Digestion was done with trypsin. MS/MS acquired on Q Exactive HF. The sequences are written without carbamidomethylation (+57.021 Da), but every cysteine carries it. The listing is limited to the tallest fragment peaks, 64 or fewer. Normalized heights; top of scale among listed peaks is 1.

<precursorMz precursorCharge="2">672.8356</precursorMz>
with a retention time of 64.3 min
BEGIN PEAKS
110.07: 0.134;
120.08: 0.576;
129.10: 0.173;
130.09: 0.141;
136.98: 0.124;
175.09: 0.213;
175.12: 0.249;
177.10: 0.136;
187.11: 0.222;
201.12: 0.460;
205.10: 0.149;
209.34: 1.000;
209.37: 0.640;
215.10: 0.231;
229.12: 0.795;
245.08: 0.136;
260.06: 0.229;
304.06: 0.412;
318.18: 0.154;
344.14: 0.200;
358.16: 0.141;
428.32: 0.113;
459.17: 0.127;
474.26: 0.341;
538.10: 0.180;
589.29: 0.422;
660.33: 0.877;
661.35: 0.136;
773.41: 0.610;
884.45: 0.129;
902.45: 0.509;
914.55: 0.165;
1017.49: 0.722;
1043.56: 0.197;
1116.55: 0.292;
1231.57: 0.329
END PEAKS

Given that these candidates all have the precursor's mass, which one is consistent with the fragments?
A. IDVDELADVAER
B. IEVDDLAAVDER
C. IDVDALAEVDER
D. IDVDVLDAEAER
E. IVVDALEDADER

A (IDVDELADVAER).

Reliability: very high, 99%
Peaks accounted for:
mz,ion
175.12,y1
474.26,y4
589.29,y5
660.33,y6
773.41,y7
902.45,y8
1017.49,y9
1116.55,y10
1231.57,y11
229.12,b2
884.45,y8-H2O
201.12,a2
187.11,internal-DV-CO
215.10,internal-DV
245.08,internal-DE
344.14,internal-VDE
358.16,internal-DEL
459.17,internal-DVDE